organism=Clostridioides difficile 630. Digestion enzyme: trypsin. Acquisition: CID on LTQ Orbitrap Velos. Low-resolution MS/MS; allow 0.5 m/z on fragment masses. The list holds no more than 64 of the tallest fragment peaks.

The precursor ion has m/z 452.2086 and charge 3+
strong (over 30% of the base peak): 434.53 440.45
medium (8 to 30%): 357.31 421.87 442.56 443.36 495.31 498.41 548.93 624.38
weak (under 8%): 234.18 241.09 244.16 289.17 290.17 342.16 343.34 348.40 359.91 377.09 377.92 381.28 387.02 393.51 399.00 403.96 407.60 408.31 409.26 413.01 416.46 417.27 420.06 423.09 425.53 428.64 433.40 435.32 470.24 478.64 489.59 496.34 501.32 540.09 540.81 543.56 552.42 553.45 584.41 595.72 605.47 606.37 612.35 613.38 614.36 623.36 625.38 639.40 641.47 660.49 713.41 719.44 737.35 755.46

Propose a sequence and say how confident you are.
1) EETKNEENFSK, 99%

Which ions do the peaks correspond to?
381.28 (y3) | 495.31 (y4) | 624.38 (y5) | 434.53 (y7++) | 498.41 (y8++) | 548.93 (y9++) | 613.38 (y10++) | 241.09 (b2-H2O) | 342.16 (b3-H2O) | 470.24 (b4-H2O) | 357.31 (b6-H2O++) | 421.87 (b7-H2O++) | 496.34 (y4 isotope) | 625.38 (y5 isotope)

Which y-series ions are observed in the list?
y3, y4, y5, y7, y8, y9 and y10.

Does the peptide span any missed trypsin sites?
Yes; the enzyme missed 1, after K4.